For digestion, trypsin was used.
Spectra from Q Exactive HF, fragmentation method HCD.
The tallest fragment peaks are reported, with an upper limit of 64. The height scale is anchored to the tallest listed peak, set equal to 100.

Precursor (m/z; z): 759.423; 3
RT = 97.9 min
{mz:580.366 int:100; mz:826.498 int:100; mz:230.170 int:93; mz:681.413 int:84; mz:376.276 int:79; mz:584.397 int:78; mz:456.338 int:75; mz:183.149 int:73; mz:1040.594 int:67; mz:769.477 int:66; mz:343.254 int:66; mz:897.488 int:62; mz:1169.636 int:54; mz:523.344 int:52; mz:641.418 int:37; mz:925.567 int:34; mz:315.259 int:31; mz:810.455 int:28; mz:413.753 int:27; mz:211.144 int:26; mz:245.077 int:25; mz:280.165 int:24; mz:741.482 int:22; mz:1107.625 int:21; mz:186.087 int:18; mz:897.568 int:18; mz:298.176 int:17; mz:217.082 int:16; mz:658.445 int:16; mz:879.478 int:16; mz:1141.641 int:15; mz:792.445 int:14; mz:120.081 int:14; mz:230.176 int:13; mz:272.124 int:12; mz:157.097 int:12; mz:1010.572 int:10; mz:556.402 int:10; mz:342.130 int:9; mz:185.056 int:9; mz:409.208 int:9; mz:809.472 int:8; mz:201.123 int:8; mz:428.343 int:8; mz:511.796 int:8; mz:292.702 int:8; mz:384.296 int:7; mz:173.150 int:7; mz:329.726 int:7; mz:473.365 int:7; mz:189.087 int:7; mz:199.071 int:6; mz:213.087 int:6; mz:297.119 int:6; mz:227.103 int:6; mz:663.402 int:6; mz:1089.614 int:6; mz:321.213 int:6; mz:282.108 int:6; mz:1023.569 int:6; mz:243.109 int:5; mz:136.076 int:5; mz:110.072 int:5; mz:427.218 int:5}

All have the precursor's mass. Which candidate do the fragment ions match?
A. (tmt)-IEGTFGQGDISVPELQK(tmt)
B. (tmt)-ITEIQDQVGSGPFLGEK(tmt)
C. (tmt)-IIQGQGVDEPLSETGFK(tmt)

C
Ion matches (b and y): 2 for A, 2 for B and 17 for C.

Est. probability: 99%
What each peak is: {"immonium F": 120.08, "int. GV": 157.10, "int. PL-CO": 183.15, "int. QG": 186.09, "int. SE-CO": 189.09, "int. SE-H2O": 199.07, "int. LS": 201.12, "int. PL": 211.14, "int. SE": 217.08, "int. EP": 227.10, "tag ion": 230.17, "int. GQG": 243.11, "int. DE": 245.08, "int. GVD": 272.12, "int. PLS-H2O": 280.17, "int. PLS": 298.18, "a1": 315.26, "int. DEP": 342.13, "b1": 343.25, "y1": 376.28, "int. EPLS": 427.22, "a2": 428.34, "b2": 456.34, "y2": 523.34, "a3": 556.40, "y3": 580.37, "b3": 584.40, "b4": 641.42, "y4-H2O": 663.40, "y4": 681.41, "a5": 741.48, "b5": 769.48, "y5-H2O": 792.45, "b6-NH3": 809.47, "y5": 810.46, "b6": 826.50, "y6-H2O": 879.48, "y6": 897.49, "a7": 897.57, "b7": 925.57, "y7": 1010.57, "b8-NH3": 1023.57, "b8": 1040.59, "y8-H2O": 1089.61, "y8": 1107.63, "a9": 1141.64, "b9": 1169.64}